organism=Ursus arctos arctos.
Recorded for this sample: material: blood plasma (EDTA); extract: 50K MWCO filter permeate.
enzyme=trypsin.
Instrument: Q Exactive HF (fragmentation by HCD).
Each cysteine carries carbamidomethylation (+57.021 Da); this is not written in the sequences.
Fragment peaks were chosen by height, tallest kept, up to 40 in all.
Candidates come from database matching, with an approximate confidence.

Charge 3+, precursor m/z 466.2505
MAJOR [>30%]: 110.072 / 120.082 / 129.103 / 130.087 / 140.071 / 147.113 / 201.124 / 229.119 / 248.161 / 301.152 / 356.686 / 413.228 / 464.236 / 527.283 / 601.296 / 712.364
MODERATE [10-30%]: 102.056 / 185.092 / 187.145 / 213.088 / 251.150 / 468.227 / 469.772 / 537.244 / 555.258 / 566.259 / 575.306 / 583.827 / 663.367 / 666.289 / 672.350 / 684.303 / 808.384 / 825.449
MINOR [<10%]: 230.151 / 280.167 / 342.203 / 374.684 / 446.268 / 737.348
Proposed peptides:
#1 ETLDLLHEEAVK (confidence 99%)
Mass error: +3.7 ppm; Matched intensity: 55%; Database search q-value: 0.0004; Residues whose order the peaks leave open: E1-T2, E8-V11
Fragment ions:
110.072 imm(H)
147.113 y1
129.103 y1-H2O
130.087 y1-NH3
712.364 y6
527.283 y9^2+
356.686 y6^2+
201.124 internal LD-CO
413.228 y7^2+
229.119 internal LD
575.306 y5
825.449 y7
469.772 y8^2+
583.827 y10^2+
213.088 b2-H2O
102.056 a1
251.150 internal LH
342.203 internal LDL